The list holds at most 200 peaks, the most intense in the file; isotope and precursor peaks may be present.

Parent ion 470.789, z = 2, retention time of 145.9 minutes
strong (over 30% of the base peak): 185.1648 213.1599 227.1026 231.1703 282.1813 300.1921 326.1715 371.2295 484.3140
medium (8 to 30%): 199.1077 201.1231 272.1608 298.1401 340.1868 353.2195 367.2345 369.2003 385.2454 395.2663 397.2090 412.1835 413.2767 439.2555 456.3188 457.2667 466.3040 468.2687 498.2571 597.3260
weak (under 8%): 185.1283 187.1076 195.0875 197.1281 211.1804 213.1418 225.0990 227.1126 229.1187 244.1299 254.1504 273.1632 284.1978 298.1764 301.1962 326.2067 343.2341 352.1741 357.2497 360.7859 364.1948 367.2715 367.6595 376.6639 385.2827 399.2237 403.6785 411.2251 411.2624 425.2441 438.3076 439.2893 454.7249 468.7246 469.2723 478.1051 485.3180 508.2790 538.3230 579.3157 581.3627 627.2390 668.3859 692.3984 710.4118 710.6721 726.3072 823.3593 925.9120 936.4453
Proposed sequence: IVSLAPEVL (near certain)
Molecular formula: C44H77N9O13
Theoretical neutral mass: 939.5641 Da
Matched intensity: 54%
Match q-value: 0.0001
Protein's organism: Chlorobaculum tepidum
Neutral mass: 939.563 Da
Stretches of unproven order: I1-V2, V8-L9
Peak annotations: a2 (185.1648), b2 (213.1599), y2 (231.1703), int. SLA-H2O (254.1504), int. SLA (272.1608), int. SLA M+1 (273.1632), b3-H2O (282.1813), int. APE (298.1401), b3 (300.1921), b3 M+1 (301.1962), int. PEV (326.1715), int. VSLA (371.2295), a4 (385.2827), b4-H2O (395.2663), int. APEV (397.2090), int. LAPE (411.2251), b4 (413.2767), y4-H2O (439.2555), a5 (456.3188), y4 (457.2667), b5-H2O (466.3040), b5 (484.3140), b5 M+1 (485.3180), b6 (581.3627), b7-H2O (692.3984), b7 (710.4118)

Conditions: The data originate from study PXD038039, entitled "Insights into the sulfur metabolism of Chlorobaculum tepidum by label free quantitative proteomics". Sample source (organism): Chlorobaculum tepidum TLS. Sample details: material: whole cell lysate; time: 40 hours post incubation. Proteolysis was carried out with trypsin. These are HCD spectra.